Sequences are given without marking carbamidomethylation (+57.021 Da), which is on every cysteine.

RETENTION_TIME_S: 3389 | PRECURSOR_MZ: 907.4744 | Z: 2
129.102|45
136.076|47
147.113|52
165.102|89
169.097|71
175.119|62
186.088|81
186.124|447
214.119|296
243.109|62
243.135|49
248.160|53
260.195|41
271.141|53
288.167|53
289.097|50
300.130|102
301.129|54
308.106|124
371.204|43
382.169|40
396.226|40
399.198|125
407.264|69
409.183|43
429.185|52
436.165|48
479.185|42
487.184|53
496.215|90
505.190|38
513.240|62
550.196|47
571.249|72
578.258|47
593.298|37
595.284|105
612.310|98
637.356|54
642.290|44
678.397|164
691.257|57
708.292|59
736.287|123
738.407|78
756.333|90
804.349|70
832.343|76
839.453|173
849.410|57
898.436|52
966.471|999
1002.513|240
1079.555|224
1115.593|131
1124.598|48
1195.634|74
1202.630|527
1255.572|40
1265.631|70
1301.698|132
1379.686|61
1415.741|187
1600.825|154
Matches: {"NVGQNVSLYTTTEFLK": "almost certain"}
Modifications: none
Molecular formula: C81H128N20O27
Theoretical neutral mass: 1812.9258 Da
Share of listed intensity explained: 51%
Bonds covered: 13 of 15
Protein match: Galactokinase (PSYICH_LOCUS10399, A0A9P0GC15)
Protein positions: 67-82
Stretches of unproven order: N1-V2, T12-E13
Fragment matches: y1 147.11; y2 260.20; y3 407.26; y5 637.36; y6 738.41; y7 839.45; y8 1002.51; y9 1115.59; y10 1202.63; y11 1301.70; y12 1415.74; y14 1600.83; b2 214.12; b3 271.14; b4 399.20; b5 513.24; b6 612.31; y1-H2O 129.10; y10-NH3^2 593.30; b4-NH3 382.17; b5-NH3 496.22; b6-NH3 595.28; a2 186.12; a4 371.20; internal-GQ 186.09; internal-QN 243.11; internal-GQN 300.13; immonium Y 136.08

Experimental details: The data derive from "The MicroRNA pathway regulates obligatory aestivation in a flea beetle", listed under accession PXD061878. Sampled organism(s): Psylliodes chrysocephalus. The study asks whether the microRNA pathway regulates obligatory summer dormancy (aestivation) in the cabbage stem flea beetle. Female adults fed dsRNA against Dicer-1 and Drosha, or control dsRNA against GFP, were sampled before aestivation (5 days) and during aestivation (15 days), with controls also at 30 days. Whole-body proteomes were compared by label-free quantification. Experimental condition: material: whole body, adult females (pool of 4). enzyme=trypsin. MS/MS on Q Exactive, fragmentation by HCD.